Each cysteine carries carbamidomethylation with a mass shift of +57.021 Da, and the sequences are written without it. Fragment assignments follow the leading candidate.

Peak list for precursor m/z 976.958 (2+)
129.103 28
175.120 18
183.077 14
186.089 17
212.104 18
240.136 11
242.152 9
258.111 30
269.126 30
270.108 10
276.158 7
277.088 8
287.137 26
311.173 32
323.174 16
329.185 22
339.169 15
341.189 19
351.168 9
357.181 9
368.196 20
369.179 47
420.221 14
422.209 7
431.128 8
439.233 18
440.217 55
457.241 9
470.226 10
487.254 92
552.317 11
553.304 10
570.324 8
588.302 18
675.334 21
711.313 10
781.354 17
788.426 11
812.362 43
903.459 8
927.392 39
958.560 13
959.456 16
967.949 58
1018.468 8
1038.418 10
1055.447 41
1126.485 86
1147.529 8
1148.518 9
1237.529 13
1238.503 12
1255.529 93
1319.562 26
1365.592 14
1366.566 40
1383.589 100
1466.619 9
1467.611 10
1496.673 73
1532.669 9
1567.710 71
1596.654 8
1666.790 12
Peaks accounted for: 175.120 = y1 +R; 420.221 = y4 +GTS; 711.313 = y6 +M(diox)Q; 812.362 = y7 +T; 927.392 = y8 +D; 1055.447 = y9 +Q; 1126.485 = y10 +A; 1255.529 = y11 +E; 1383.589 = y12 +Q; 1496.673 = y13 +L; 1567.710 = y14 +A; 1666.790 = y15 +V; 186.089 = b2 +QG; 287.137 = b3 +T; 457.241 = b5 +VA; 570.324 = b6 +L; 1038.418 = y9-NH3; 1237.529 = y11-H2O; 1238.503 = y11-NH3; 1366.566 = y12-NH3; 269.126 = b3-H2O; 270.108 = b3-NH3; 368.196 = b4-H2O; 369.179 = b4-NH3; 439.233 = b5-H2O; 440.217 = b5-NH3; 552.317 = b6-H2O; 553.304 = b6-NH3; 967.949 = precursor-H2O^2+; 242.152 = internal LQ; 258.111 = internal QE; 329.185 = internal GTVA
Candidates:
#1 QGTVALQEAQDTM(diox)QGTSR: strong, 90%
Mods: dioxidation on M13; Calculated mass: 1951.8905 Da; Matched intensity: 68%; Cleavages seen: 13 of 17

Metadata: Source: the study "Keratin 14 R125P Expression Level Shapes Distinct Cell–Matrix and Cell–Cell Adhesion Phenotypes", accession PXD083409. Material from Homo sapiens was analysed. The digesting enzyme was trypsin. Instrument used: Q Exactive HF.